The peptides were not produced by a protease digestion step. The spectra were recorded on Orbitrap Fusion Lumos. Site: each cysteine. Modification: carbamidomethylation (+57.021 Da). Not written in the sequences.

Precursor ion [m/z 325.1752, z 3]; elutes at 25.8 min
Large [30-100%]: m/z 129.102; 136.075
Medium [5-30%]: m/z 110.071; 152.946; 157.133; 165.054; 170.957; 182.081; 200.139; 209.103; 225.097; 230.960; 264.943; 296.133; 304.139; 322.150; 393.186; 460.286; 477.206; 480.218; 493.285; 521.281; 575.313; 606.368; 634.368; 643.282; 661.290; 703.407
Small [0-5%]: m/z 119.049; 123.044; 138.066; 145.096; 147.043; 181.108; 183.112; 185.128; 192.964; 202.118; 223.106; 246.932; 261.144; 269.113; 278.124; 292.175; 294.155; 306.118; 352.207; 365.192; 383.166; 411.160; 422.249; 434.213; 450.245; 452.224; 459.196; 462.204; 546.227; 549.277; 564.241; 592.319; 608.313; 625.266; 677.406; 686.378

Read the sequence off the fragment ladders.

The precursor appears at m/z 325.1752 with charge 3+; its neutral mass is 972.504 Da.

y fragments, read from the C-terminus, starting with one water and one proton (19.018):
y1 182.081: +163.063 = Y
y2 269.113: +87.032 = S
y4 477.206: +208.093 = a gap consistent with A + H
y5 564.241: +87.035 = S
y6 661.290: +97.049 = P
Delta mass, final y ion to intact peptide (MH+): 312.22 = a gap consistent with R + R

Beginning at a proton (1.007), read the b ions from the N-terminus:
b2 185.128: +184.121 = a gap consistent with A + L/I
b 634.368: +449.240 = an unresolved gap
From the last b ion to the whole peptide (MH+, less water): 321.13 = an unresolved gap

Given the precursor mass, the b ion at 185.128 and the y ion at 661.290 break bonds that are 128.10 apart: K
Given the precursor mass, the b ion at 634.368 and the y ion at 477.206 break bonds that are 137.06 apart: H
Given the precursor mass, the b ion at 634.368 and the y ion at 269.113 break bonds that are 71.04 apart: A

What the steps support is [184.121 Da]KPSHASY; they leave the rest open.

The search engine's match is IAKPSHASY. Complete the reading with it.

184.121 Da is IA, whose residues add up to 184.121.
The whole peptide comes to 972.503 Da, against 972.504 measured.

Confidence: 0.99
Fragment assignments:
182.08 y1
269.11 y2
477.21 y4
564.24 y5
661.29 y6
185.13 b2
634.37 b6
459.20 y4-H2O
546.23 y5-H2O
643.28 y6-H2O
322.15 y6-H2O 2+
157.13 a2
606.37 a6
278.12 internal SHA-H2O
296.13 internal SHA
383.17 internal SHAS
393.19 internal PSHA
450.25 internal KPSH
480.22 internal PSHAS
110.07 imm H
136.08 imm Y